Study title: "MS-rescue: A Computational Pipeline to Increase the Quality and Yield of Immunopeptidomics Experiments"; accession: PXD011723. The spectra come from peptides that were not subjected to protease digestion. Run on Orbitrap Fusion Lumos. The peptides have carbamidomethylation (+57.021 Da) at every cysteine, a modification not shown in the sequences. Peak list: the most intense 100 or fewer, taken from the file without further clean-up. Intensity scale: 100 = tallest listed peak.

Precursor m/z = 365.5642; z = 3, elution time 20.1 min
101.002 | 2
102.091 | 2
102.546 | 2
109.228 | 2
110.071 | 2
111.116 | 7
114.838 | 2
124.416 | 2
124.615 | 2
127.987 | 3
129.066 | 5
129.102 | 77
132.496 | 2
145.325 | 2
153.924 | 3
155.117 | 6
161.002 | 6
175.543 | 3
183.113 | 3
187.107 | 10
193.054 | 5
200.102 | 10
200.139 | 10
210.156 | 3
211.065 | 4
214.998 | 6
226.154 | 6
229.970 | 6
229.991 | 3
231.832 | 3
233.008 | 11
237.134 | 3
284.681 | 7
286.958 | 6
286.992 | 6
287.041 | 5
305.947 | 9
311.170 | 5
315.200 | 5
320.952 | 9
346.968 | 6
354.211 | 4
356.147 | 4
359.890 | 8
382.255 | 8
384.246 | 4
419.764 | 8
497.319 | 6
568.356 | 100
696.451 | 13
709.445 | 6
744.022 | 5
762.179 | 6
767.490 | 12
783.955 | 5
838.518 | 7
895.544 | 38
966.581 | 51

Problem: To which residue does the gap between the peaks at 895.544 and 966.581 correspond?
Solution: Spacing 71.037 -> alanine (A), residue mass 71.037.

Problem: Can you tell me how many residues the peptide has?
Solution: A total of 11 residues.

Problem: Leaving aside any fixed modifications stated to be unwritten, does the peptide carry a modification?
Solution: None to report.

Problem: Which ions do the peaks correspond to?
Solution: 187.107 [y2], 315.200 [y3], 568.356 [y5], 284.681 [y5++], 696.451 [y6], 767.490 [y7], 384.246 [y7++], 838.518 [y8], 419.764 [y8++], 895.544 [y9], 966.581 [y10], 200.139 [b2], 183.113 [b2-NH3], 311.170 [b4-NH3], 359.890 [prec-NH3+++], 129.066 [int AG], 200.102 [int AGA], 226.154 [int KP], 382.255 [int KPR]

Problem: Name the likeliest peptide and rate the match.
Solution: KAGAAKPRKPA (99%)

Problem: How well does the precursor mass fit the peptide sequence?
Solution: The calculated m/z is 365.5646, so the error is -1.1 ppm.

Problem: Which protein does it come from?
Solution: Histone H1.3 (H1-3, P16402), residues 123 to 133.

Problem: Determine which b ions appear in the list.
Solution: b2.

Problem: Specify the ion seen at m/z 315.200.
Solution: Identity of m/z 315.200: y3 - the last 3 residues (KPA), charge 1+.